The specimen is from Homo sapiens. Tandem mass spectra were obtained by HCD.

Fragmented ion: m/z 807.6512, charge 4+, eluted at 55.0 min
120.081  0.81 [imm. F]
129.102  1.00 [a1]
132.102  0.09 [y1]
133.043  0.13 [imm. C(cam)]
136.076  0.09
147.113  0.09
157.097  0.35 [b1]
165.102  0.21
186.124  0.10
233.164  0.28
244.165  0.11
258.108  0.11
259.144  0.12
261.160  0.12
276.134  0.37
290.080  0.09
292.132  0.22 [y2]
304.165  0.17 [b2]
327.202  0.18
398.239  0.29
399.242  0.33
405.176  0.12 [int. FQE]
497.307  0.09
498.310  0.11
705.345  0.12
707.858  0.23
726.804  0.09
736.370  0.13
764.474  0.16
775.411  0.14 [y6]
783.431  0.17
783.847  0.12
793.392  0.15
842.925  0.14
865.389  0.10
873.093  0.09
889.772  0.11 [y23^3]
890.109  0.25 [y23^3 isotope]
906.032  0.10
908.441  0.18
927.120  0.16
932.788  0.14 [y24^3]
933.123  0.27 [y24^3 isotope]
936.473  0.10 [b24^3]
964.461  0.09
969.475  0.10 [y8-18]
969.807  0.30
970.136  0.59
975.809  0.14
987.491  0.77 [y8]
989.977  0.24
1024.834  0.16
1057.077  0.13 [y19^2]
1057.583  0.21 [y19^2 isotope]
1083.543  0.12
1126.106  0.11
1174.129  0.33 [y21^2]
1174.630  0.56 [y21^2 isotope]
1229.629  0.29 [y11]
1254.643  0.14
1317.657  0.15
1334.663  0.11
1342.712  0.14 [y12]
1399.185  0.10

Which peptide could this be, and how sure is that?
[Carbamyl]-LFQEC[Carbamidomethyl]C[Carbamidomethyl]PHSTDRVVLIGGKPDRVVEC[Carbamidomethyl]I 99%